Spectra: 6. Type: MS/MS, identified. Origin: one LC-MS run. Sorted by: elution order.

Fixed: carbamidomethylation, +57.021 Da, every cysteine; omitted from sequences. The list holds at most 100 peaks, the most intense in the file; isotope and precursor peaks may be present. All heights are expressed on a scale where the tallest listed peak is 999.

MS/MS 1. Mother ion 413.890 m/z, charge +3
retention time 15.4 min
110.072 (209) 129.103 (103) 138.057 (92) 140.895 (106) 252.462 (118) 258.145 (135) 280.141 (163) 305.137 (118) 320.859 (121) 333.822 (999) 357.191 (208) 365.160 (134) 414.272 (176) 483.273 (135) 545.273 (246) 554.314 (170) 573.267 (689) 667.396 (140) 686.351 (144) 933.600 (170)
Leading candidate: RAQ[Deamidated]SELAAHQK
P(correct): 0.90
Order taken from the database: R1-Q3, S4-E5, A8-K11
Interpreted peaks:
m/z 110.072: H immonium
m/z 129.103: y1-H2O
m/z 258.145: y2-NH3
m/z 280.141: int(AAH)
m/z 357.191: b3
m/z 483.273: y4
m/z 545.273: a5
m/z 554.314: y5
m/z 573.267: b5
m/z 667.396: y6
m/z 686.351: b6

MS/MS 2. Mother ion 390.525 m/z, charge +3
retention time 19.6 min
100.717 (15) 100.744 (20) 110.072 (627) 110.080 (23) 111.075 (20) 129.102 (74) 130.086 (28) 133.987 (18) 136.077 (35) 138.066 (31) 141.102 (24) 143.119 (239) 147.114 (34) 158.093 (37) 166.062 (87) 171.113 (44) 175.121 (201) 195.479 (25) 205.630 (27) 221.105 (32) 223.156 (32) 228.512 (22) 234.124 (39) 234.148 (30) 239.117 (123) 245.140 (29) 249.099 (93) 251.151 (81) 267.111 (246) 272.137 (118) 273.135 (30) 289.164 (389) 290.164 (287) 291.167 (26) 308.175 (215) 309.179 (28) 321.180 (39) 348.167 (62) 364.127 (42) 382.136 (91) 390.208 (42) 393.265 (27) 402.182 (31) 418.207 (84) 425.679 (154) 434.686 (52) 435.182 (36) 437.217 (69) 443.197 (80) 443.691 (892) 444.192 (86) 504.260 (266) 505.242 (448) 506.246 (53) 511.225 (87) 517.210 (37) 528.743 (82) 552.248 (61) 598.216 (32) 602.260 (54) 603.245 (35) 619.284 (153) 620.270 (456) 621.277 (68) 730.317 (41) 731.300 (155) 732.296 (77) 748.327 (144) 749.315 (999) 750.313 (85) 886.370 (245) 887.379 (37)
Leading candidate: LGIHEDSQ[Deamidated]NR
P(correct): 0.99
Order taken from the database: none
Interpreted peaks:
m/z 110.072: H immonium
m/z 111.075: H immonium M+1
m/z 143.119: a2
m/z 158.093: y1-NH3
m/z 171.113: b2
m/z 175.121: y1
m/z 223.156: int(IH-CO)
m/z 239.117: int(HE-CO)
m/z 249.099: int(HE-H2O)
m/z 251.151: int(IH)
m/z 267.111: int(HE)
m/z 272.137: y2-NH3
m/z 289.164: y2
m/z 308.175: int(GIH)
m/z 309.179: int(GIH) M+1
m/z 418.207: y3
m/z 434.686: y7-H2O^2
m/z 435.182: y7-NH3^2
m/z 437.217: int(GIHE)
m/z 443.691: y7^2
m/z 444.192: y7^2 M+1
m/z 505.242: y4
m/z 506.246: y4 M+1
m/z 528.743: y9^2
m/z 602.260: y5-H2O
m/z 603.245: y5-NH3
m/z 620.270: y5
m/z 621.277: y5 M+1
m/z 731.300: y6-H2O
m/z 732.296: y6-H2O M+1
m/z 749.315: y6
m/z 750.313: y6 M+1
m/z 886.370: y7
m/z 887.379: y7 M+1

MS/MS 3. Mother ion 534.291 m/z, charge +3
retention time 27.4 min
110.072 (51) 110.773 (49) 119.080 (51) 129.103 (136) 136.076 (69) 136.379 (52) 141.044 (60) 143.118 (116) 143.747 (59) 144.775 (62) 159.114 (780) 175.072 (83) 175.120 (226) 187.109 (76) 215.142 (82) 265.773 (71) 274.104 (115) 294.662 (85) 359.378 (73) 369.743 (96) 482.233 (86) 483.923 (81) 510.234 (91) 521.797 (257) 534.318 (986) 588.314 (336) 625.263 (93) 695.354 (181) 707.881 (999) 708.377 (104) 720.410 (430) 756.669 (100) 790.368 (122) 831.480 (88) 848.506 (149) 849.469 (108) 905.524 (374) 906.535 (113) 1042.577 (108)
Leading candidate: SVGESVHGKPSVVYR
P(correct): 0.90
Order taken from the database: S1-V2, G3-V6, P10-Y14
Interpreted peaks:
m/z 110.072: H immonium
m/z 136.076: Y immonium
m/z 159.114: a2
m/z 175.120: y1
m/z 187.109: b2
m/z 274.104: int(GES)
m/z 521.797: y9^2
m/z 707.881: y13^2
m/z 708.377: y13^2 M+1
m/z 720.410: y6
m/z 831.480: y7-NH3
m/z 848.506: y7
m/z 905.524: y8
m/z 906.535: y8 M+1

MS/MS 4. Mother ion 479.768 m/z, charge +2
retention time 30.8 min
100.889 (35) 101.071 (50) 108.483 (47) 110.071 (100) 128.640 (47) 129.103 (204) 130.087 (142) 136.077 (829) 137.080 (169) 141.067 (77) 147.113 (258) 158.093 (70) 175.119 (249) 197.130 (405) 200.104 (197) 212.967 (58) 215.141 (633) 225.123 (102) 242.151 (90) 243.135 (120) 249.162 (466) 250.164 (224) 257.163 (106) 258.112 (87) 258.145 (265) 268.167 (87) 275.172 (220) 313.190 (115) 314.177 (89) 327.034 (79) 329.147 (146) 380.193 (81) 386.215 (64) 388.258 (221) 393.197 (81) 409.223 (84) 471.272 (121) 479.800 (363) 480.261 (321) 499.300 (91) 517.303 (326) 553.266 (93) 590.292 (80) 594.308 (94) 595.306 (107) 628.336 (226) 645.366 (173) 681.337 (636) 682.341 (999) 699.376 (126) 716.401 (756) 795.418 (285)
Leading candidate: ELAQQ[Deamidated]IQK
P(correct): 0.99
Order taken from the database: E1-L2
Interpreted peaks:
m/z 101.071: Q immonium
m/z 129.103: y1-H2O
m/z 130.087: y1-NH3
m/z 147.113: y1
m/z 215.141: a2
m/z 225.123: b2-H2O
m/z 243.135: b2
m/z 257.163: y2-H2O
m/z 258.145: y2-NH3
m/z 275.172: y2
m/z 313.190: int(LAQ)
m/z 314.177: b3
m/z 329.147: int(AQQ[Deamidated])
m/z 388.258: y3
m/z 517.303: y4
m/z 553.266: b5-H2O
m/z 628.336: y5-NH3
m/z 645.366: y5
m/z 699.376: y6-NH3
m/z 716.401: y6

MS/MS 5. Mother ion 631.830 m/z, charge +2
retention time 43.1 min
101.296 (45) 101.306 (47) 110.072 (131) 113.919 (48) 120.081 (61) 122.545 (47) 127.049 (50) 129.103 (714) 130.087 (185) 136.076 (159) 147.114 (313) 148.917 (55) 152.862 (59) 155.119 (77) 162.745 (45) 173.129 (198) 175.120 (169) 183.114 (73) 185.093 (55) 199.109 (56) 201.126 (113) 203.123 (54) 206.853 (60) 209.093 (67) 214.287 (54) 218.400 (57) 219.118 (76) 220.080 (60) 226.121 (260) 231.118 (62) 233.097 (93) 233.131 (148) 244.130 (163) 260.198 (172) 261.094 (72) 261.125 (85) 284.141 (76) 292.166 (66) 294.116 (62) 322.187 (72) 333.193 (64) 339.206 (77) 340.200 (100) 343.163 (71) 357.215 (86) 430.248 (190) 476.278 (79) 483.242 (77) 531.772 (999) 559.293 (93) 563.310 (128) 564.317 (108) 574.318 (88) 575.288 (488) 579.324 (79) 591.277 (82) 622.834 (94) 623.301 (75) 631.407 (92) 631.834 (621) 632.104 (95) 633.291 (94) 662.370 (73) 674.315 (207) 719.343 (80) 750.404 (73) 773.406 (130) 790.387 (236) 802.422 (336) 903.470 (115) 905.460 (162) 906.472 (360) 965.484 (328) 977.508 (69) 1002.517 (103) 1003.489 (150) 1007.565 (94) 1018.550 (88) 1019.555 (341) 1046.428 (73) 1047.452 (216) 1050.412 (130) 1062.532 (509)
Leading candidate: ISPYKDEPWK
P(correct): 0.99
Order taken from the database: none
Interpreted peaks:
m/z 129.103: y1-H2O
m/z 130.087: y1-NH3
m/z 136.076: Y immonium
m/z 147.114: y1
m/z 173.129: a2
m/z 183.114: b2-H2O
m/z 201.126: b2
m/z 333.193: y2
m/z 430.248: y3
m/z 483.242: y7^2
m/z 531.772: y8^2
m/z 559.293: y4
m/z 575.288: y9^2
m/z 622.834: parent-H2O^2
m/z 631.834: parent^2
m/z 633.291: int(PYKDE)
m/z 674.315: y5
m/z 802.422: y6
m/z 965.484: y7
m/z 1062.532: y8

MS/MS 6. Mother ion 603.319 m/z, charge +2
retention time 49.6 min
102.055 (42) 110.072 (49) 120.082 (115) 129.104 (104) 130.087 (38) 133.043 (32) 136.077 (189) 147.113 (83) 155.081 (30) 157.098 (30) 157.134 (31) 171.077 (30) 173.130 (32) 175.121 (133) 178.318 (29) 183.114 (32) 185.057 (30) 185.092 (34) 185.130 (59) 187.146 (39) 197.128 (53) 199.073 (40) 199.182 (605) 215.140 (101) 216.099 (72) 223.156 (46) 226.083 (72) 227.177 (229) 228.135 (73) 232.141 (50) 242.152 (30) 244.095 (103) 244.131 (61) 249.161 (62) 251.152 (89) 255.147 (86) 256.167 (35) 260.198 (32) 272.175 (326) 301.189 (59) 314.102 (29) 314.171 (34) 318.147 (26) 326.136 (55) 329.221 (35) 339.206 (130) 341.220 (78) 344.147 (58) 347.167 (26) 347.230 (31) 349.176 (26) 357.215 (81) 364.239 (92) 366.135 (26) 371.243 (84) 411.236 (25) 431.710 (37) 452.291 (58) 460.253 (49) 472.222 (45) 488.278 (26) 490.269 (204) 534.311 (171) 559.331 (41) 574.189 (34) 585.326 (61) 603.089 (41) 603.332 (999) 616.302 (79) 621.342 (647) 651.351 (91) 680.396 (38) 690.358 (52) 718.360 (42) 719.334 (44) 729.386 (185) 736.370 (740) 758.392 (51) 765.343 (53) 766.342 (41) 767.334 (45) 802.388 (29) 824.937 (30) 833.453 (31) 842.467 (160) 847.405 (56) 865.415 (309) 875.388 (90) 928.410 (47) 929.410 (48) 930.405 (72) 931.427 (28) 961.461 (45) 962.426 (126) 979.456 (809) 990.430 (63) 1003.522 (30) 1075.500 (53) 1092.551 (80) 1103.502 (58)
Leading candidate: LLNEN[Deamidated]SYVPR
P(correct): 0.99
Order taken from the database: none
Interpreted peaks:
m/z 102.055: E immonium
m/z 136.077: Y immonium
m/z 175.121: y1
m/z 197.128: int(VP)
m/z 199.182: a2
m/z 216.099: int(NE-CO)
m/z 226.083: int(NE-H2O)
m/z 227.177: b2
m/z 228.135: int(LN)
m/z 244.095: int(NE)
m/z 255.147: y2-NH3
m/z 272.175: y2
m/z 341.220: b3
m/z 366.135: int(N[Deamidated]SY)
m/z 371.243: y3
m/z 534.311: y4
m/z 621.342: y5
m/z 718.360: y6-H2O
m/z 736.370: y6
m/z 847.405: y7-H2O
m/z 865.415: y7
m/z 962.426: y8-NH3
m/z 979.456: y8
m/z 1092.551: y9

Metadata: The sample comes from Homo sapiens. Recorded for this sample: strain: RKO; material: cell lysate; health: colorectal cancer; treatment: glyceraldehyde 3-phosphate. Digestion: trypsin. Acquisition details: instrument Orbitrap Fusion Lumos, fragmentation HCD.